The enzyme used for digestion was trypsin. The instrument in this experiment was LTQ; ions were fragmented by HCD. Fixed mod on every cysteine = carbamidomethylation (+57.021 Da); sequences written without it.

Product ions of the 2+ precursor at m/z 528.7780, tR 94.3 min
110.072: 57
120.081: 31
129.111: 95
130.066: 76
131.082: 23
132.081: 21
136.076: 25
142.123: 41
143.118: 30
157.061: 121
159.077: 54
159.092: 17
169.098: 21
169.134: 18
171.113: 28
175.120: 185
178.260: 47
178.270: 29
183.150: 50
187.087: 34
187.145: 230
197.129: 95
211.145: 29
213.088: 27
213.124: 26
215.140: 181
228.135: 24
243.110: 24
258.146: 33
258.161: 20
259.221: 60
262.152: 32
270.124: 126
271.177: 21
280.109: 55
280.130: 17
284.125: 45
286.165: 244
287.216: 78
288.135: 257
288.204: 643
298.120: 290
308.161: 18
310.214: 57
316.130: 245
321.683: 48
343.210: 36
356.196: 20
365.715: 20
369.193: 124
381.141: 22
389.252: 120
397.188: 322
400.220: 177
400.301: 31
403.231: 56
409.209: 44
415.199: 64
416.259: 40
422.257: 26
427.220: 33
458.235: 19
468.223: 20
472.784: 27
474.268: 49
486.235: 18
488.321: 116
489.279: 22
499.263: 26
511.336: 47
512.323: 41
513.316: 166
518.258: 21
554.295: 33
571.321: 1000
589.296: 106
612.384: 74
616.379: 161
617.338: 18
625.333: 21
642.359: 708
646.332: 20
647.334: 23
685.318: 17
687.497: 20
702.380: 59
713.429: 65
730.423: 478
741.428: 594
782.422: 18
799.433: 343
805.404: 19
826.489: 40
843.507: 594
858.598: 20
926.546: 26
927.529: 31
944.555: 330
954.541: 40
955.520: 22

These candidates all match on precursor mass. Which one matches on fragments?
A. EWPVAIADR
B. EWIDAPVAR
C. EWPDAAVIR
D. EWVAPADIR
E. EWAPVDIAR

D. b and y ions with a match: 4 for A, 4 for B, 4 for C, 12 for D and 4 for E.

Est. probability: 99%
Interpreted peaks: [(143.12, "internal-VA-CO"), (159.09, "W immonium"), (169.10, "internal-AP"), (171.11, "internal-VA"), (175.12, "y1+"), (271.18, "y2-NH3+"), (284.13, "internal-PAD"), (286.17, "y5++"), (288.14, "a2+"), (288.20, "y2+"), (298.12, "b2-H2O+"), (316.13, "b2+"), (321.68, "y6++"), (397.19, "b3-H2O+"), (403.23, "y3+"), (415.20, "b3+"), (468.22, "b4-H2O+"), (474.27, "y4+"), (486.24, "b4+"), (554.30, "y5-NH3+"), (571.32, "y5+"), (625.33, "y6-NH3+"), (642.36, "y6+"), (741.43, "y7+")]